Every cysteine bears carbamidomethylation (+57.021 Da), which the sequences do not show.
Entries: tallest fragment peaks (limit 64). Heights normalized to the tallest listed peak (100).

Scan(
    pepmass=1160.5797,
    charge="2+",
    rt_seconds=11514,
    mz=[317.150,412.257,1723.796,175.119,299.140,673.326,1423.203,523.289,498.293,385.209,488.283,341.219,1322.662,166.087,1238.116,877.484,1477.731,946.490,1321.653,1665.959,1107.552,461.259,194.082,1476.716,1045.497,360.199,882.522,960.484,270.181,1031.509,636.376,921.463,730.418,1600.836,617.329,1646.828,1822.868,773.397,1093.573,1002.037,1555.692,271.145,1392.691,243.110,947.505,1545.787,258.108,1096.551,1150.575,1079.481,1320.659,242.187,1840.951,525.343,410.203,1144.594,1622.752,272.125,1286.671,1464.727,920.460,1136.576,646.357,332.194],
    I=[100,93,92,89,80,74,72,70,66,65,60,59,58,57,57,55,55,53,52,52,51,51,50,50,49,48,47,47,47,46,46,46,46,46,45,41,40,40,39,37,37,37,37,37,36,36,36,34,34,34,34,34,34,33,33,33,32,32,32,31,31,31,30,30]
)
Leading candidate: AAELLVTDDGAQCVFLEGVQGK [99%]
Modifications: only the fixed ones; Explained intensity: 20%; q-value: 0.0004; Residues the ladder does not order: A1-E3, G10-Q12, C13-V14, G18-V19, Q20-K22
Annotated peaks: {"b3": 272.125, "y3": 332.194, "b4": 385.209, "y5": 488.283, "b5": 498.293, "y6": 617.329, "y7": 730.418, "y8": 877.484, "y10": 1136.576, "y13": 1392.691, "y15": 1622.752, "y16": 1723.796, "y17": 1822.868}

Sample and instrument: The sample: organism: Synechococcus; treatment: cyanophage infection. Proteolysis was carried out with trypsin. Which instrument and fragmentation? Q Exactive and HCD.